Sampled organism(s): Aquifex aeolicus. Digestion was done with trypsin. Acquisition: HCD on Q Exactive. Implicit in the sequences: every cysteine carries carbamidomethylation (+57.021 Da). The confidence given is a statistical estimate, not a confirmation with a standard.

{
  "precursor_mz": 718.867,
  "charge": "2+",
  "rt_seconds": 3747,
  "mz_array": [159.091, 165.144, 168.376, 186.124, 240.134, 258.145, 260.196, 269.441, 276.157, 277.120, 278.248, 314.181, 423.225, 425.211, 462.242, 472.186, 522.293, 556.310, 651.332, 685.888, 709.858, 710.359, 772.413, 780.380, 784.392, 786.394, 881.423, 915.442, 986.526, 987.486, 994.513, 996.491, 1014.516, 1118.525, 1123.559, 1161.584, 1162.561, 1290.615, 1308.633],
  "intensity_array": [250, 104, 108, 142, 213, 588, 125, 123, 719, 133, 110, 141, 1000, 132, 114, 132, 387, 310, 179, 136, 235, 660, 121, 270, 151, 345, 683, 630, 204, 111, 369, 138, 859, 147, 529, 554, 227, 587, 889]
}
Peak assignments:
mz,ion
276.16,y2 +EK
423.23,y3 +F
522.29,y4 +V
651.33,y5 +E
780.38,y6 +E
881.42,y7 +T
994.51,y8 +I
1123.56,y9 +E
1308.63,y11 +GQ
186.12,b2 +KG
314.18,b3 +Q
556.31,b5 +EI
786.39,b7 +TE
915.44,b8 +E
1014.52,b9 +V
1161.58,b10 +F
1290.62,b11 +E
258.15,y2-H2O
425.21,b4-H2O
996.49,b9-H2O
709.86,precursor-H2O++
710.36,precursor-NH3++
277.12,internal-FE
Proposed sequence: KGQEITEEVFEK (confidence 0.99)
Chemical formula: C63H101N15O23
Theoretical neutral mass: 1435.7195 Da
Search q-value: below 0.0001
Protein: Ornithine carbamoyltransferase (argF, O67607)
Protein positions: 266-277
Species: Aquifex aeolicus
Neutral mass: 1435.719 Da